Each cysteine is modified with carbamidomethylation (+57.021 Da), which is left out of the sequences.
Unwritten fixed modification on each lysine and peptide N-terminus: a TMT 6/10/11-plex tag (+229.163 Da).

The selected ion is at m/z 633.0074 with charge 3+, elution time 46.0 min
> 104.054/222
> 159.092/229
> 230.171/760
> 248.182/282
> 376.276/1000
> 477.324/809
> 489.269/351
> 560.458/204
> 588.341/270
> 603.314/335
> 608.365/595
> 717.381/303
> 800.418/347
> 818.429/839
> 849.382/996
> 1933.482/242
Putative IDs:
1) VCVETVESGVMTK	0.99
Mods: only the fixed ones | Elemental formula: C75[13C]8H143N17[15N]2O26S2 | Theoretical neutral mass: 1896.0102 Da | Explained intensity: 71% | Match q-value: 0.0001 | From protein: Isocitrate dehydrogenase [NADP] (idh2, Q7ZUP6) | Measured neutral mass: 1896.000 Da
Peak annotations: imm(M) at 104.054, cleaved tag at 230.171, y1 at 376.276, y2 at 477.324, b2 at 489.269, b3 at 588.341, y3 at 608.365, b4 at 717.381, b5-H2O at 800.418, b5 at 818.429

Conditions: The material is from Danio rerio. The digesting enzyme was trypsin. Instrument = Q Exactive.